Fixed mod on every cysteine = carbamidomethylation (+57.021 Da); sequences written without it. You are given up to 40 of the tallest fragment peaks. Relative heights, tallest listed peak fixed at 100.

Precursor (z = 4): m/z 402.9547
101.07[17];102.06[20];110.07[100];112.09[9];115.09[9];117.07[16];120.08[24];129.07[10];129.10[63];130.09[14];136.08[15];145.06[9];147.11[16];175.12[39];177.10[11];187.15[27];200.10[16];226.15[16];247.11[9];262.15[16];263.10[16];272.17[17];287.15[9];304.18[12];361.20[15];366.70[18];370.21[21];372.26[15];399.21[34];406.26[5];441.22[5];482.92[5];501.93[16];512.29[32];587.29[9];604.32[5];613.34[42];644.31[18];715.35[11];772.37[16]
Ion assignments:
175.12 → y1
262.15 → y2
399.21 → y3
512.29 → y4
613.34 → y5
145.06 → b2
366.70 → y6-H2O²⁺
117.07 → a2
304.18 → internal-FR
361.20 → internal-GFR
101.07 → imm Q
102.06 → imm E
110.07 → imm H
112.09 → imm R-NH3
120.08 → imm F
Candidate sequences:
- SGFRPGEQHTIHSR (confidence 90%)
Formula: C68H105N25O21 | Calculated monoisotopic mass: 1607.7917 Da | Intensity explained: 52% | Backbone bonds with an ion: 6 of 13 | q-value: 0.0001 | Neutral mass: 1607.790 Da | Order not shown by the fragments: S1-G2, F3-H9

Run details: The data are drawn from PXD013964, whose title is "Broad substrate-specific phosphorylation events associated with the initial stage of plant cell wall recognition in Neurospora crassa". This sample is of Neurospora crassa origin. Conditions of this sample: strain: FGSC 2489; genotype: wild type; medium: Vogel's salts, pre-grown on 2% sucrose; treatment: D-xylose; dose: 2 mM; time: 2 minute. Cleaved with trypsin. Source instrument: Q Exactive.